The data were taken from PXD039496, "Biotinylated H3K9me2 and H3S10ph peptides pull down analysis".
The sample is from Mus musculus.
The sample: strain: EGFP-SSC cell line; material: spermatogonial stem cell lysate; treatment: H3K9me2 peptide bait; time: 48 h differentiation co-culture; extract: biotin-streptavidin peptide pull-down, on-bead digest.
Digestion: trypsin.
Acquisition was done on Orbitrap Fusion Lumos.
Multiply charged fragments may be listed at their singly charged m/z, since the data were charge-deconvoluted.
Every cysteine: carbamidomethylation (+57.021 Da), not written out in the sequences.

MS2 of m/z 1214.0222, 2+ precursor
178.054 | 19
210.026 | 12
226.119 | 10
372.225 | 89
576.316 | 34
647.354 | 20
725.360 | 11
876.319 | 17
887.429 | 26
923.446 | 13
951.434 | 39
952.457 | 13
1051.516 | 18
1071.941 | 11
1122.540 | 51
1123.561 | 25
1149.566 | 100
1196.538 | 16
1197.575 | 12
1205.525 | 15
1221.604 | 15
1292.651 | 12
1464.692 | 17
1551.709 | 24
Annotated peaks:
226.12 int PQ
372.23 y3+
576.32 y5+
647.35 y6+
876.32 b8+
1051.52 y10+
1122.54 y11+
1205.53 precursor-NH3++
1221.60 y12+
1292.65 y13+
1464.69 y15+
1551.71 y16+
Leading candidate: SPSCSNQDSGDAVAS[Formyl]TSTAGFPQK
How sure: outside chance, 10%
Other contenders: SPSCSNQDSGDAVASTS[Formyl]TAGFPQK (outside chance, 10%); SPSCSNQDSGDAVASTST[Formyl]AGFPQK (outside chance, 10%); SPSCSNQDSGDAVAST[Formyl]STAGFPQK (outside chance, 10%); something else (uncertain, 60%)
Measured neutral mass: 2426.030 Da